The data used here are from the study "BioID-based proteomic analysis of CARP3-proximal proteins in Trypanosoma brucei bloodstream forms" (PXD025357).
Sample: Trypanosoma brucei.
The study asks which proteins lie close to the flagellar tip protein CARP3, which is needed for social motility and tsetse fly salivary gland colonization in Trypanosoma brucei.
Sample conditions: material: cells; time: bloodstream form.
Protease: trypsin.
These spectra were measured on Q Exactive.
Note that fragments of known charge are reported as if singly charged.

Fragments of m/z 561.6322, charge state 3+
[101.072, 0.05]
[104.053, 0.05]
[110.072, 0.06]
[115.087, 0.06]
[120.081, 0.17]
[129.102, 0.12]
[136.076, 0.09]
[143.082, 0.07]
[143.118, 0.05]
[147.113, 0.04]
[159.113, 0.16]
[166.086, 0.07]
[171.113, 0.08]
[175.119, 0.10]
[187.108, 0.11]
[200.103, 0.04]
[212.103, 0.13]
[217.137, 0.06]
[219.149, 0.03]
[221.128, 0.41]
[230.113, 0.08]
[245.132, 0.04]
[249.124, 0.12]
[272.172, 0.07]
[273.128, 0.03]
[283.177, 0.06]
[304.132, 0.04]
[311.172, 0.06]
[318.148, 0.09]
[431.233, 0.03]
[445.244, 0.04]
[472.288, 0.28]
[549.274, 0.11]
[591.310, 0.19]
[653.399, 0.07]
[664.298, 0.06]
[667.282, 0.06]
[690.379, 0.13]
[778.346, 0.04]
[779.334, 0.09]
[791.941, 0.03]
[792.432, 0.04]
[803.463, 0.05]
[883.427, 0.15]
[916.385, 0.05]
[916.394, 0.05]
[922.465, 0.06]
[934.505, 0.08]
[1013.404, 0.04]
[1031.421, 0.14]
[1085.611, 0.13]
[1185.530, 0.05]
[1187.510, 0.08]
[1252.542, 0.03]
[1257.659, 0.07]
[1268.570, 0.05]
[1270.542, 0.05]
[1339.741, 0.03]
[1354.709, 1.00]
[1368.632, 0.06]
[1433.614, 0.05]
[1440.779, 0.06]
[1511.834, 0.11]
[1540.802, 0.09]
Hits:
1) AASVPGDGATLRDPVTR | 0.90
Modified residues: none
Calculated monoisotopic mass: 1681.8747 Da
Mass error: +0.0 ppm
Explained intensity: 34%
Cleavages seen: 7 of 16
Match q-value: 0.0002
Source protein: Uncharacterized protein (Tb04.3I12.230, Q583F5)
Location: 95-111
Protein's organism: Trypanosoma brucei
Measured neutral mass: 1681.875 Da
Interpreted peaks:
* 175.12 = y1
* 472.29 = y4
* 1085.61 = y10
* 1257.66 = y12
* 1354.71 = y13
* 1540.80 = y15
* 143.08 = b2
* 230.11 = b3
* 212.10 = b3-18
* 311.17 = b4-18
* 922.47 = b11-18
* 115.09 = a2